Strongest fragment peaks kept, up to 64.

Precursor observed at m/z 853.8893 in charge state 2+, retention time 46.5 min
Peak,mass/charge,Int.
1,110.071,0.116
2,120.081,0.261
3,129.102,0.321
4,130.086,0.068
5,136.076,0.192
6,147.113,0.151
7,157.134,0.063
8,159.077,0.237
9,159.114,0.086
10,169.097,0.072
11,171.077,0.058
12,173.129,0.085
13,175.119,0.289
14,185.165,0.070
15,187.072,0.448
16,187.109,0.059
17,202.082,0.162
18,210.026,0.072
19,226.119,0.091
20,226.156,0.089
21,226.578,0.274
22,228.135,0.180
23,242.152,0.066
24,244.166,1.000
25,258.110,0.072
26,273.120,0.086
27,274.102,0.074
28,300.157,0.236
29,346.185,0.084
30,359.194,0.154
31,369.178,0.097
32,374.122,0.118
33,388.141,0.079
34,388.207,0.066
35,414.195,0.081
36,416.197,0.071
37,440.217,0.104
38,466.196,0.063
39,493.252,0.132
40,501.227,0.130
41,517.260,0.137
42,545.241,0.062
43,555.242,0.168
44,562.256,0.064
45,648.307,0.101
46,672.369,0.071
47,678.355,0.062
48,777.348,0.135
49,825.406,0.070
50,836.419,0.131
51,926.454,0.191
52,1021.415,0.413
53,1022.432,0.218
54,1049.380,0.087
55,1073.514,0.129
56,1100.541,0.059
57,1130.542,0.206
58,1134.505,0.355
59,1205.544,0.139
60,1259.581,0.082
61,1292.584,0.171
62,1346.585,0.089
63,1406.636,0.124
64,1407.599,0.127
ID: VSSSSEGFTFNAFGNR (very strong, 99%)
Formula: C74H107N21O26 | Monoisotopic mass: 1705.7696 Da | Intensity explained: 17% | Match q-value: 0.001 | Measured neutral mass: 1705.764 Da | Order not fixed by the main ion series: V1-S2, F10-A12, G14-N15
Annotation: y1 175.119; y3 346.185; y4 493.252; y7 825.406; y8 926.454; y9 1073.514; y10 1130.542; y11 1259.581; b2 187.109; b2-H2O 169.097; a2 159.114; immonium F 120.081
Likely also present: DALNSAIDEEMSADPK [z=2] - y1 147.113; b2 187.072; y2 244.166; b3 300.157; y3 359.194; y5 517.260; y6 648.307; y7 777.348; y9 1021.415; y10 1134.505; y11 1205.544

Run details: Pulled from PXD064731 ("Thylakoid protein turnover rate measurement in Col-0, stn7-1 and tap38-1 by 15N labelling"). The sample was prepared from Arabidopsis thaliana. Protease used: trypsin. MS2 spectra: HCD, acquired on Orbitrap Exploris 240.